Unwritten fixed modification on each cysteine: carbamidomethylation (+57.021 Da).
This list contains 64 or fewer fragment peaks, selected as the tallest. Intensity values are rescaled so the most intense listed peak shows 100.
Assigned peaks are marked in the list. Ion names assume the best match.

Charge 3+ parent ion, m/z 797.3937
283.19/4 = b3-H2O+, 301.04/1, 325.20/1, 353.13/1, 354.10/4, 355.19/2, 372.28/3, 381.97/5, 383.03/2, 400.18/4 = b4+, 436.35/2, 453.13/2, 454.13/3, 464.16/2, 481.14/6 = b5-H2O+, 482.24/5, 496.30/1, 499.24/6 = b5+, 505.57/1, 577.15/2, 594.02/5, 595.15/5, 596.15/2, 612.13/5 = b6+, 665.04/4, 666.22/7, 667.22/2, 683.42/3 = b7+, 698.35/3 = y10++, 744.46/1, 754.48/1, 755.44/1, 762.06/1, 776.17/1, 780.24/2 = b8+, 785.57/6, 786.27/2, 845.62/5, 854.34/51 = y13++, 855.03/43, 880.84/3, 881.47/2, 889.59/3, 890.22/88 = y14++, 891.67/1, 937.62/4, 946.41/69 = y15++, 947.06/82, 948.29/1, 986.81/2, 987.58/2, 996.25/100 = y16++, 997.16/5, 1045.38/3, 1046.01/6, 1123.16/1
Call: EGNVVLAPTNPRDEHQHWYK
Estimated confidence: fairly confident, 90%
Competing matches: none
Calculated monoisotopic mass: 2389.1563 Da
Precursor error: +1.2 ppm
Intensity explained: 58%
Observed mass: 2389.159 Da

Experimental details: Sample origin: Oryza sativa. Proteins were cut into peptides with trypsin. Measured on LTQ Orbitrap. Fragments were measured at unit resolution, so match them within 0.5 m/z.